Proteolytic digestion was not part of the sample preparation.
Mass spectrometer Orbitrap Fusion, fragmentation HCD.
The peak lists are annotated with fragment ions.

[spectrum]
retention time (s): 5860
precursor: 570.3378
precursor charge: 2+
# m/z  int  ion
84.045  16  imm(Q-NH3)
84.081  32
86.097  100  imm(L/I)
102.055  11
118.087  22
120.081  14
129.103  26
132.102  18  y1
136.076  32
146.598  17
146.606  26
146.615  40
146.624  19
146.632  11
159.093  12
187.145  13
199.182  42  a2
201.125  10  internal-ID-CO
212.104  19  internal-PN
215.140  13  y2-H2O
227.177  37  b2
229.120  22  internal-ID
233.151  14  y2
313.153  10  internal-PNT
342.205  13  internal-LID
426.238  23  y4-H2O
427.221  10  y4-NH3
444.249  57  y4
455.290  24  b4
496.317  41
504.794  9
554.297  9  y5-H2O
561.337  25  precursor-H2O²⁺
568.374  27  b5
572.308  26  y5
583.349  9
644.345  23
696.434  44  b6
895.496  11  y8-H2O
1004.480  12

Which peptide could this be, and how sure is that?
LLIDIQPNTL, probability 0.98

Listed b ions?
b2, b4, b5 and b6.

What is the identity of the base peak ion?
The peak at m/z 86.097 comes from imm(L/I), that is, the immonium ion of leucine or isoleucine.

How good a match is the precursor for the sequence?
That is an error of +1.1 ppm, since the calculated m/z is 570.3372.